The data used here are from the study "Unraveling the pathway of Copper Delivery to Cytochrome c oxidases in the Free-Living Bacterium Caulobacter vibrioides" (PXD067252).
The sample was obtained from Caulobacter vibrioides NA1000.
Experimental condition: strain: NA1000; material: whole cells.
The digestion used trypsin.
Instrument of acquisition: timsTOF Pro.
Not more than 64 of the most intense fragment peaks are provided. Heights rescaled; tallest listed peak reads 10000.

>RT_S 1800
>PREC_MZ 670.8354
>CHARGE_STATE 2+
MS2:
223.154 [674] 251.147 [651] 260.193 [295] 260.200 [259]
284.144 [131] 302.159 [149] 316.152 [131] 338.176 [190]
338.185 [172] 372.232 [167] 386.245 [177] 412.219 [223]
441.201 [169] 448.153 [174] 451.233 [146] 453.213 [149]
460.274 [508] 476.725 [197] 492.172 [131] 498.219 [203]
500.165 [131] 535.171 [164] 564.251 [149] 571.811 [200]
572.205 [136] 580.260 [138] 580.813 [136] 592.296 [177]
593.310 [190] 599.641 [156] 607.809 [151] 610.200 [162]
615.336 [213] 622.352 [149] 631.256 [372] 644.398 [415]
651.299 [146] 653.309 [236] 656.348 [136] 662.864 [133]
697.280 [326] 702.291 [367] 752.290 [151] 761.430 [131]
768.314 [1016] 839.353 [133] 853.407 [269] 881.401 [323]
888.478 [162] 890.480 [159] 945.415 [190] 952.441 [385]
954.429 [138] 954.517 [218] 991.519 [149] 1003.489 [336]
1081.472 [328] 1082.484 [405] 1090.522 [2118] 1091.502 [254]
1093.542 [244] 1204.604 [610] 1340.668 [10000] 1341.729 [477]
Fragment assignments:
a2: 223.154
b2: 251.147
y2: 260.200
int. ISD: 316.152
b3: 338.185
b8^2: 441.201
b4: 453.213
y4: 460.274
b9^2: 476.725
b5-18: 564.251
y11-18^2: 593.310
y6: 644.398
b6: 697.280
b7: 768.314
a8: 853.407
b8: 881.401
y8: 888.478
b9: 952.441
y9: 1003.489
b10: 1081.472
b10 13C: 1082.484
y10: 1090.522
parent: 1340.668
Proposed peptides:
- HISDEDALAELK	99%
Calculated monoisotopic mass: 1339.6620 Da; Precursor mass error: -4.3 ppm; Share of listed intensity explained: 70%; Bond coverage: 8 of 11; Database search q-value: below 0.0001; Protein match: Tryptophan halogenase superfamily protein (CCNA_01022, A0A0H3C6Y9); Residues: 290-301; Protein's organism: Caulobacter vibrioides; Order not shown by the fragments: H1-I2, E5-D6, L11-K12